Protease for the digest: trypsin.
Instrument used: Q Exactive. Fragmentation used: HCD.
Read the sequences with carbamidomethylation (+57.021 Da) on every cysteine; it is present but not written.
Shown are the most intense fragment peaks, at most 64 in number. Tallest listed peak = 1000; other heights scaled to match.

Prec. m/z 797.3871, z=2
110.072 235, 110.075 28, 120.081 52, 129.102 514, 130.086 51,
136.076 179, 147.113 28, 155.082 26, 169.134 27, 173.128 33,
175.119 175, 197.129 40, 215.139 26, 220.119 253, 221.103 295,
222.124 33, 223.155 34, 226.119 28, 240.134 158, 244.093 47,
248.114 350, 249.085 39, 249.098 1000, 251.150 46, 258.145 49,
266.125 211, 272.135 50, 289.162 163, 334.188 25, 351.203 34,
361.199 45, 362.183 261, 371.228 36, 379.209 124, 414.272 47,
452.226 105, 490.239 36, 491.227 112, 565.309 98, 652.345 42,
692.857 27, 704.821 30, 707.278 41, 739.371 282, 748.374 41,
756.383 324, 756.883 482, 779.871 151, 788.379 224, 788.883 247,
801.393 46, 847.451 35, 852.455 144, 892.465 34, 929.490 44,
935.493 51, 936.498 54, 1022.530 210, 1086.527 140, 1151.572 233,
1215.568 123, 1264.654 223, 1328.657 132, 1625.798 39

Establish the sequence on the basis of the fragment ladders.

Given a precursor m/z of 797.3871 and a charge of 2+, the neutral mass equals 1592.760 Da.

y-ion series, C-terminus onward, starting at 19.018 (water plus a proton):
y1 175.119: +156.101 = R
y? 289.162: +114.043 = maybe N, or G + G
y? 452.226: +163.064 = Y
y? 565.309: +113.083 = L/I
y? 652.345: +87.036 = S
y? 739.371: +87.026 = S
y? 852.455: +113.084 = L/I
y? 1086.527: +234.072 = a gap that could be M(+15.99) + S
y? 1215.568: +129.041 = E
y? 1328.657: +113.089 = L/I
From: last y ion; to: whole peptide (MH+); difference: 265.11 = a gap that could be H + Q

Starting from a proton (1.007), the b series reads from the N-terminus:
b2 266.125: +265.118 = a gap that could be H + Q
b3 379.209: +113.084 = L/I

What the steps support is [265.118]LE[234.072]LSSLY[114.043]R; they leave the rest open. Each L may be isoleucine.

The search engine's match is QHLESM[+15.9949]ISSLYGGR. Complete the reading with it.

- QH: calculated 265.117, observed 265.118
- SM[+15.9949]: calculated 234.067, observed 234.072
- GG: calculated 114.043, observed 114.043
Peptide mass: 1592.762 Da (calculated).

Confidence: confident
Peak labels: H immonium (110.07) | Y immonium (136.08) | y1 (175.12) | int HL-CO (223.16) | b2-H2O (248.11) | b2-NH3 (249.10) | int HL (251.15) | b2 (266.13) | y3-NH3 (272.14) | y3 (289.16) | b3-H2O (361.20) | b3-NH3 (362.18) | b3 (379.21) | y4 (452.23) | b4-H2O (490.24) | b4-NH3 (491.23) | y5 (565.31) | y6 (652.35) | y7 (739.37) | prec-H2O 2+ (788.38) | prec-H2O 2+ isotope (788.88) | y8 (852.46) | y9-CH4SO (935.49) | y9-CH4SO isotope (936.50) | y10-CH4SO (1022.53) | y10 (1086.53) | y11-CH4SO (1151.57) | y11 (1215.57) | y12-CH4SO (1264.65) | y12 (1328.66)